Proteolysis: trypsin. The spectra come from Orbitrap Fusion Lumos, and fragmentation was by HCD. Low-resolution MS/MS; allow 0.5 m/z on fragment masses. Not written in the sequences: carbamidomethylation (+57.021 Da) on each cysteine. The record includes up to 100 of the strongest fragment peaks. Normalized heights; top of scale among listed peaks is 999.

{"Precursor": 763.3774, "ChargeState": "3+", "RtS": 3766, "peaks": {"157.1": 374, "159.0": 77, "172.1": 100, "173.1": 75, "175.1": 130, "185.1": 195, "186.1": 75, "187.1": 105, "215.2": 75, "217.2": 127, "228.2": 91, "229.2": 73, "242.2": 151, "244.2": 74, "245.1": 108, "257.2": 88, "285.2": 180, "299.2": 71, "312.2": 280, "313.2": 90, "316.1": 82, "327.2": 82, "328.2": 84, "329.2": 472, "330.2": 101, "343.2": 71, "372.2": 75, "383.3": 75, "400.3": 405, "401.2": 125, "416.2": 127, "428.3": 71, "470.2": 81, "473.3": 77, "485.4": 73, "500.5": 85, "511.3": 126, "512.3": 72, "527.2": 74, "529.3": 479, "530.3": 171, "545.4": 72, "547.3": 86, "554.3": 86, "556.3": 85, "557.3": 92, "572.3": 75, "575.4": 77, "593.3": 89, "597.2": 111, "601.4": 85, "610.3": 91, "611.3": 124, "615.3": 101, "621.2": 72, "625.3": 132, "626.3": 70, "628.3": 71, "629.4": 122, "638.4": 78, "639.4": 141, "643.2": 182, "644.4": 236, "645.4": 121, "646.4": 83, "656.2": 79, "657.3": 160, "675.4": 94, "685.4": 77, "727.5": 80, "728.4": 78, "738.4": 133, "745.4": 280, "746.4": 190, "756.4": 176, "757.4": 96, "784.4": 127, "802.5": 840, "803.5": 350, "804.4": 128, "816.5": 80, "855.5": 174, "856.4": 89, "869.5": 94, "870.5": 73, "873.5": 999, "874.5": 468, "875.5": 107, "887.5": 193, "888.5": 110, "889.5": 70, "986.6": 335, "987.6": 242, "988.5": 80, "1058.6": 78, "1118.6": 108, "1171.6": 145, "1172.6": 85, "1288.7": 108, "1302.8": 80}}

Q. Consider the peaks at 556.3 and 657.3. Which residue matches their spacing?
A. The separation is 101.0, consistent with threonine (T) at residue mass 101.0.

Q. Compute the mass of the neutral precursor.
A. 2287.110 Da, obtained as 3 × (m/z − 1.00728).

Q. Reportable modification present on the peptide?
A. None to report.

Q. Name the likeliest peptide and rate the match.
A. AIGAGADTVMLGNMLAGTDEAPGR (0.99)

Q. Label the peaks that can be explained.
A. 175.1 = y1; 185.1 = b2; 215.2 = y2-NH3; 242.2 = b3; 285.2 = a4; 312.2 = y3-NH3; 329.2 = y3; 383.3 = y4-NH3; 400.3 = y4; 401.2 = y4+i; 511.3 = y5-H2O; 529.3 = y5; 530.3 = y5+i; 556.3 = b7; 629.4 = a8; 639.4 = b8-H2O; 644.4 = y6; 645.4 = y6+i; 657.3 = b8; 738.4 = b9-H2O; 745.4 = y7; 756.4 = b9; 757.4 = b9+i; 784.4 = y8-H2O; 802.5 = y8; 803.5 = y8+i; 816.5 = y16^2; 869.5 = b10-H2O; 873.5 = y9; 874.5 = y9+i; 887.5 = b10; 888.5 = b10+i; 986.6 = y10; 987.6 = y10+i; 1171.6 = b13; 1172.6 = b13+i; 1288.7 = y13; 1302.8 = b14